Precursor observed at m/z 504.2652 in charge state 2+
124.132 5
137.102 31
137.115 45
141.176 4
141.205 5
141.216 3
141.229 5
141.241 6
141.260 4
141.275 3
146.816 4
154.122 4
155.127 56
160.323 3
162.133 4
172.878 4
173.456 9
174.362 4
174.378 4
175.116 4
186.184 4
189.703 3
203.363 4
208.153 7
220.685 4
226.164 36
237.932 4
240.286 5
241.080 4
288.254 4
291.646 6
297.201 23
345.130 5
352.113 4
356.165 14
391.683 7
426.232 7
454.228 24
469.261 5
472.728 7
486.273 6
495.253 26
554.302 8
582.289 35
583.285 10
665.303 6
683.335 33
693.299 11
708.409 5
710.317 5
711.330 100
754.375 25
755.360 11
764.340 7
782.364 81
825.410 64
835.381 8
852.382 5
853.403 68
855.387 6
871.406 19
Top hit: R[Label:13C(6)15N(4)]GTEQEAAK[Label:13C(6)15N(2)] (99%)
Elemental formula: C27[13C]12H68N8[15N]6O16
Theoretical neutral mass: 1006.5162 Da
Explained intensity: 69%
Measured neutral mass: 1006.516 Da
Assigned peaks:
137.115  y_1-H2O
155.127  y_1
208.153  y_2-H2O
226.164  y_2
291.646  b_5++
297.201  y_3
356.165  b_6++
391.683  b_7++
426.232  a_4
454.228  b_4
554.302  y_5
582.289  b_5
683.335  a_6
711.330  b_6
754.375  a_7
782.364  b_7
825.410  a_8
853.403  b_8

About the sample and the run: The origin of the sample is Homo sapiens. Experimental condition: strain: HEK293T; material: cells; extract: FLAG pull-down of PP7-tagged RNA. Cleavage enzyme: trypsin. The spectra come from Orbitrap Fusion, and fragmentation was by HCD.